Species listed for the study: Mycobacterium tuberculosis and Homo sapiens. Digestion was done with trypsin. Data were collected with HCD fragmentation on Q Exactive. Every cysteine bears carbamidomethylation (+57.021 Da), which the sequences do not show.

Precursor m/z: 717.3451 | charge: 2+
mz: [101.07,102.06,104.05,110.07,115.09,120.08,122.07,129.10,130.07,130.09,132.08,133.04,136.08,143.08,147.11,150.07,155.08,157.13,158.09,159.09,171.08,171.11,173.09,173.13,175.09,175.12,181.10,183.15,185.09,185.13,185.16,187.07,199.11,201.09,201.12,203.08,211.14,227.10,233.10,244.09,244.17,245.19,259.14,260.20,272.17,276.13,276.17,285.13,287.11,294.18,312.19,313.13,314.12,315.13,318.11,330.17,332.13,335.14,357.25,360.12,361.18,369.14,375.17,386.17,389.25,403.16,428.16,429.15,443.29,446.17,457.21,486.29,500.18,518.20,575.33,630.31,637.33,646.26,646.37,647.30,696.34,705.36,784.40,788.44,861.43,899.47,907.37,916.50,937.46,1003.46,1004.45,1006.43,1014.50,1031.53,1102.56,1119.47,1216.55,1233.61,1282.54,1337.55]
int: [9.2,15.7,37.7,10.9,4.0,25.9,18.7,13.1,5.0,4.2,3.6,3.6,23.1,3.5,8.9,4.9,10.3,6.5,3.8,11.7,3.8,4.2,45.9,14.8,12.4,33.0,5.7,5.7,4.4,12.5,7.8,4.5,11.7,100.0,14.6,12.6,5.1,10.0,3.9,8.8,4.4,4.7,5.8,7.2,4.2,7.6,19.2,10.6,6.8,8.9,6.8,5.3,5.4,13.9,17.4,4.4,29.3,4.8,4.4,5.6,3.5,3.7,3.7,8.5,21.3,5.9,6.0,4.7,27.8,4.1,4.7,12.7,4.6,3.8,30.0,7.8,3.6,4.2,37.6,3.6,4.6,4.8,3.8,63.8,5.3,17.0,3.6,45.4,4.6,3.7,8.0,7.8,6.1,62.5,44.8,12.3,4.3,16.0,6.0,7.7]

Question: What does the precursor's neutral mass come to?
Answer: From (m/z − 1.00728) × 2 we get 1432.676 Da.

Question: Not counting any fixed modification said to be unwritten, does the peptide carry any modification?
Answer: No, nothing to report.

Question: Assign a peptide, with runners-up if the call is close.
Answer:
  AEMADQAAAWLTR (prob. 99%)

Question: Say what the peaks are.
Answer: immonium Q (101.07) | immonium E (102.06) | immonium M (104.05) | int AA-CO (115.09) | int AA (143.08) | y1-NH3 (158.09) | immonium W (159.09) | a2 (173.09) | int MA-CO (175.09) | y1 (175.12) | int AD (187.07) | b2 (201.09) | int MA (203.08) | int DQ (244.09) | y2-NH3 (259.14) | y2 (276.17) | b3-H2O (314.12) | int ADQ (315.13) | int MAD (318.11) | b3 (332.13) | a4 (375.17) | int ADQA (386.17) | y3 (389.25) | b4 (403.16) | int MADQ (446.17) | b5-H2O (500.18) | b5 (518.20) | y4 (575.33) | y5 (646.37) | y7 (788.44) | y8-NH3 (899.47) | y8 (916.50) | y9-NH3 (1014.50) | y9 (1031.53) | y10 (1102.56) | y11 (1233.61)

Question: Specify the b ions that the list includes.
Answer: b2, b3, b4 and b5.